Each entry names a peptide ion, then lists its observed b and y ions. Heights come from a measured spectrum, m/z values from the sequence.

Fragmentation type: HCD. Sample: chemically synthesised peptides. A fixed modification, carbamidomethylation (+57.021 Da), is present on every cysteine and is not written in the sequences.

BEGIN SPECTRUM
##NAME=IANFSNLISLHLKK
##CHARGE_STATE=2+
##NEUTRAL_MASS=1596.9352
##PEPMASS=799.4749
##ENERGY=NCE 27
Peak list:
- 147.113: 0.39 [y1]
- 185.128: 0.23 [b2]
- 275.208: 0.21 [y2]
- 299.171: 0.56 [b3]
- 388.292: 0.22 [y3]
- 525.351: 0.26 [y4]
- 638.435: 0.16 [y5]
- 647.315: 0.16 [b6]
- 650.393: 0.21 [y11++]
- 707.414: 1.00 [y12++]
- 725.467: 0.66 [y6]
- 742.933: 0.54 [y13++]
- 760.399: 0.29 [b7]
- 838.551: 0.61 [y7]
- 951.635: 0.28 [y8]
- 1065.678: 0.33 [y9]
- 1152.710: 0.82 [y10]
- 1210.658: 0.13 [b11]
- 1299.778: 0.22 [y11]
- 1323.742: 0.23 [b12]
- 1413.821: 0.20 [y12]
END SPECTRUM

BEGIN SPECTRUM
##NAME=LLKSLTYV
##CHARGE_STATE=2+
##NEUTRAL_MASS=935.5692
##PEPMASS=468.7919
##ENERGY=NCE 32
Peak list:
- 118.086: 1.00 [y1]
- 227.175: 0.24 [b2]
- 281.150: 0.65 [y2]
- 355.270: 0.08 [b3]
- 382.197: 0.03 [y3]
- 412.250: 0.44 [y7++]
- 442.302: 0.14 [b4]
- 555.386: 0.10 [b5]
- 656.434: 0.55 [b6]
- 710.408: 0.70 [y6]
- 819.497: 0.21 [b7]
- 823.492: 0.15 [y7]
END SPECTRUM

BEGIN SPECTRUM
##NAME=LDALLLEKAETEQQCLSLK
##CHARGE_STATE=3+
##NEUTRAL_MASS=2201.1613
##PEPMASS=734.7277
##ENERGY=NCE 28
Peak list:
- 147.113: 0.07 [y1]
- 229.118: 0.50 [b2]
- 260.197: 0.07 [y2]
- 300.155: 0.81 [b3]
- 347.229: 0.17 [y3]
- 413.239: 0.39 [b4]
- 438.734: 0.04 [y7++]
- 460.313: 0.06 [y4]
- 526.324: 0.19 [b5]
- 553.779: 0.02 [y9++]
- 620.344: 0.18 [y5]
- 639.408: 0.05 [b6]
- 663.861: 0.01 [b12++]
- 717.867: 0.22 [y12++]
- 748.402: 0.18 [y6]
- 768.450: 0.04 [b7]
- 782.388: 0.32 [y13++]
- 838.930: 0.87 [y14++]
- 871.935: 0.02 [b15++]
- 876.461: 0.20 [y7]
- 895.472: 1.00 [y15++]
- 952.014: 0.26 [y16++]
- 967.582: 0.04 [b9]
- 987.532: 0.41 [y17++]
- 1005.503: 0.09 [y8]
- 1045.046: 0.24 [y18++]
- 1096.625: 0.07 [b10]
- 1106.551: 0.12 [y9]
- 1197.672: 0.02 [b11]
- 1235.594: 0.06 [y10]
- 1306.631: 0.11 [y11]
- 1326.715: 0.02 [b12]
END SPECTRUM

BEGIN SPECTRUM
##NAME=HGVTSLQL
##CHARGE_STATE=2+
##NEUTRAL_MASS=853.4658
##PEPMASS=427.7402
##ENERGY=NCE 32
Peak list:
- 132.102: 0.54 [y1]
- 195.088: 0.36 [b2]
- 260.160: 0.08 [y2]
- 294.156: 0.30 [b3]
- 395.204: 0.17 [b4]
- 482.236: 1.00 [b5]
- 595.320: 0.44 [b6]
- 723.378: 0.12 [b7]
END SPECTRUM

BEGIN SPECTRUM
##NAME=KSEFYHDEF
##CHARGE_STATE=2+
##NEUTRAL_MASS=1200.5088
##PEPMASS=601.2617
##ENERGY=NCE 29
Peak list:
- 166.086: 0.14 [y1]
- 216.134: 0.07 [b2]
- 295.129: 0.04 [y2]
- 328.158: 0.02 [b5++]
- 345.177: 0.05 [b3]
- 396.687: 0.09 [b6++]
- 410.156: 0.04 [y3]
- 454.201: 0.55 [b7++]
- 492.245: 0.05 [b4]
- 518.722: 1.00 [b8++]
- 547.215: 0.33 [y4]
- 655.309: 0.13 [b5]
- 710.278: 0.13 [y5]
- 792.367: 0.21 [b6]
- 857.346: 0.11 [y6]
- 907.394: 0.16 [b7]
- 986.389: 0.11 [y7]
- 1036.437: 0.04 [b8]
- 1073.421: 0.41 [y8]
END SPECTRUM

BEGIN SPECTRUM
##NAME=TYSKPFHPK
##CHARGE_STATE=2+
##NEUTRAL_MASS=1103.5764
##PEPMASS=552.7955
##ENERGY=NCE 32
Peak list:
- 147.113: 0.08 [y1]
- 244.166: 0.79 [y2]
- 265.118: 0.29 [b2]
- 313.176: 0.02 [y5++]
- 352.150: 0.08 [b3]
- 377.224: 0.05 [y6++]
- 381.224: 0.13 [y3]
- 420.740: 0.17 [y7++]
- 431.216: 0.02 [b7++]
- 480.245: 0.02 [b4]
- 502.272: 0.18 [y8++]
- 528.293: 0.04 [y4]
- 625.346: 1.00 [y5]
- 753.441: 0.15 [y6]
- 840.473: 0.80 [y7]
- 861.425: 0.37 [b7]
- 1003.536: 0.03 [y8]
END SPECTRUM